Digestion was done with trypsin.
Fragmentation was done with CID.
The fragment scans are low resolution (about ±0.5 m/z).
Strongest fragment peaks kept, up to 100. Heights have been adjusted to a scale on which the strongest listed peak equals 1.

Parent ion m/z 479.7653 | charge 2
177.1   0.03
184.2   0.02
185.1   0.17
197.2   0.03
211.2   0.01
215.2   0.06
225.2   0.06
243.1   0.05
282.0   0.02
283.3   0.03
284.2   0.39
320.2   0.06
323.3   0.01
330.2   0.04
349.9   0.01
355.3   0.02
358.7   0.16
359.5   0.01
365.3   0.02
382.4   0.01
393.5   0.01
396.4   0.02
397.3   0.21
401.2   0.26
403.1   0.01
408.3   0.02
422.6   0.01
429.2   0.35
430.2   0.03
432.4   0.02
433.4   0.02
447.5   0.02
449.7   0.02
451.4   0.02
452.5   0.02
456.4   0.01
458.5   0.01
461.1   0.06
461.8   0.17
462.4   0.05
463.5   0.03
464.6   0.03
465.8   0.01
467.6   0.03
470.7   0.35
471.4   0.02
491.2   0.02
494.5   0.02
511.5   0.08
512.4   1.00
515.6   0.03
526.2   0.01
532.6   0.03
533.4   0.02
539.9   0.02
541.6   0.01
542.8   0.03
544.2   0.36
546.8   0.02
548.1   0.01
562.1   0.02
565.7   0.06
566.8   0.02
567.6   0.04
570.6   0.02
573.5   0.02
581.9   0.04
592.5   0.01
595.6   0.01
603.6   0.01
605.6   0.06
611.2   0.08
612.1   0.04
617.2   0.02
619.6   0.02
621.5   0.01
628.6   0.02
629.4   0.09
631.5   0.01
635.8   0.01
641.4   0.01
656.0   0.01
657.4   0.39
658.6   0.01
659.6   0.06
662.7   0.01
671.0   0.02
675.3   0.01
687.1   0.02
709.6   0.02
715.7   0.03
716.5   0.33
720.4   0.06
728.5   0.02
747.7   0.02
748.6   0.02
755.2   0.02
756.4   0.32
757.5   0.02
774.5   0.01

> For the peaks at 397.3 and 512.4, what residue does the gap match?
The gap equals 115.1 and corresponds to aspartate (D), which has a residue mass of 115.0.

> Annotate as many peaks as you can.
mz,ion
185.1,y_1 +R[+10.0083]
284.2,y_2 +V
397.3,y_3 +I
512.4,y_4 +D
716.5,y_6 +GF
358.7,y_6 2+
243.1,b_2 +EL
494.5,y_4-H2O
225.2,b_2-H2O
429.2,b_4-H2O
544.2,b_5-H2O
657.4,b_6-H2O
756.4,b_7-H2O
215.2,a_2
470.7,p-H2O 2+
430.2,b_4-H2O M+1
658.6,b_6-H2O M+1
757.5,b_7-H2O M+1

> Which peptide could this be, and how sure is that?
{"ELGFDIVR[+10.0083]": "secure"}